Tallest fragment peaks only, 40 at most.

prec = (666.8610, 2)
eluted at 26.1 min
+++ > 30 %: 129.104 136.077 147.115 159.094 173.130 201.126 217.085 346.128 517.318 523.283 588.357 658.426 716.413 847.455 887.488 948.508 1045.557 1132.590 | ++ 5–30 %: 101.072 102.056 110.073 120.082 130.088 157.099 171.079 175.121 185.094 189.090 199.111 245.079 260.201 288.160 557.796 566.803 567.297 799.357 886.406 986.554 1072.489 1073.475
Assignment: SLSPTMQAGTIAR
Confidence in the match: confident, 99%
PTMs: none
Monoisotopic mass: 1331.6867 Da
Cleavages seen: 8 of 12
Protein: Dihydrolipoyllysine-residue acetyltransferase component of pyruvate dehydrogenase complex, mitochondrial (DLAT, P10515)
Protein positions: 98-110
Residues whose order the peaks leave open: S1-L2, G9-A12
Peak labels:
m/z 101.072: imm(Q)
m/z 157.099: internal SP-28
m/z 173.130: a2
m/z 175.121: y1
m/z 185.094: internal SP
m/z 199.111: internal PT
m/z 201.126: b2
m/z 288.160: b3
m/z 517.318: y5
m/z 523.283: y10^2+
m/z 557.796: y11-18^2+
m/z 566.803: y11^2+
m/z 588.357: y6
m/z 716.413: y7
m/z 847.455: y8
m/z 948.508: y9
m/z 1045.557: y10
m/z 1132.590: y11

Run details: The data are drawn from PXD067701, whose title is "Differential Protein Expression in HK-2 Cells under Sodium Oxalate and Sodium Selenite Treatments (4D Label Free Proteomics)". Organism(s): Homo sapiens. Sample conditions: strain: HK-2; material: cells. Proteolysis: trypsin. Instrument and fragmentation method: Q Exactive, HCD.